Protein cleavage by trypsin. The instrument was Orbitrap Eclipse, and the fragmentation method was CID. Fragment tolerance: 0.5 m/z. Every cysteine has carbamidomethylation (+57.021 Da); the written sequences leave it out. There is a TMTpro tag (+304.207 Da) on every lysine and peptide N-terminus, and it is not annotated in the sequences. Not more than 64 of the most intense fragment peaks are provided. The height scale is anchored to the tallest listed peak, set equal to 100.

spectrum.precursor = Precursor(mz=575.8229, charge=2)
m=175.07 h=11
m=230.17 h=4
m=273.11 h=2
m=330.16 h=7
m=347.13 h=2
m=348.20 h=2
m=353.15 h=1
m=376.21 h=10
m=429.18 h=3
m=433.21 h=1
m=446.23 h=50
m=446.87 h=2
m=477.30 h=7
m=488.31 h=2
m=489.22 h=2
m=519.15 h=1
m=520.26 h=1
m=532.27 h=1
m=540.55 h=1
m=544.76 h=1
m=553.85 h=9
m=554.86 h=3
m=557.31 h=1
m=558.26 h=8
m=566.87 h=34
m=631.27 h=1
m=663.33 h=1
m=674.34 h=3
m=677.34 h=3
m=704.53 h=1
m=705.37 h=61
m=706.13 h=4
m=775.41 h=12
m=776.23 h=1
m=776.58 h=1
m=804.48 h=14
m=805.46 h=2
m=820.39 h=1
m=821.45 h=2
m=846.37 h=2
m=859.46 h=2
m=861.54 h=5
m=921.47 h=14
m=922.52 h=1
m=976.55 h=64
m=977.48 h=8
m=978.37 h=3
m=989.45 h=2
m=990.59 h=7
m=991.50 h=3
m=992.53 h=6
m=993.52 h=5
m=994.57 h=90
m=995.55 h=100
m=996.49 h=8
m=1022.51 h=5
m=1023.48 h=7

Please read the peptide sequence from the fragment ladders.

Precursor m/z 575.8229 at 2+ works out to 1149.631 Da neutral mass.

Reading the y ions from the C-terminus, with water plus a proton (19.018) as the start:
y1 175.07: +156.05 = R
y3 347.13: +172.06 = perhaps A + T, or D + G (order unknown)
y4 446.23: +99.10 = V
y6 674.34: +228.11 = perhaps D + L/I, or E + V, or M + P, or N + N (order unknown)
y7 775.41: +101.07 = T
From the last y ion up to MH+: 375.23 = A with the terminal +304.21

b series (read from the N-terminus; start 1.007, a proton):
b1 376.21: +375.20 = A with the terminal +304.21
b2 477.30: +101.09 = T
b4 705.37: +228.07 = perhaps D + L/I, or E + V, or M + P, or N + N (order unknown)
b5 804.48: +99.11 = V
b6 861.54: +57.06 = G
b7 976.55: +115.01 = D
From the end of the b ladder to the whole peptide (MH+, less water): 156.08 = R

Reading, N- to C-terminus: AT[228.07]VGDR (unresolved stretches are given as masses).

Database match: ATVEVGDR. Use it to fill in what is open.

228.07 Da is VE, whose residues add up to 228.111.
Its calculated mass is 1149.631 Da, and the precursor gives 1149.631.

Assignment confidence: 0.99
Annotation:
175.07 y1
347.13 y3
446.23 y4
674.34 y6
775.41 y7
376.21 b1
477.30 b2
705.37 b4
804.48 b5
861.54 b6
976.55 b7
330.16 y3-NH3
429.18 y4-NH3
677.34 a4
566.87 p-H2O²⁺
776.23 y7 M+1
805.46 b5 M+1
977.48 b7 M+1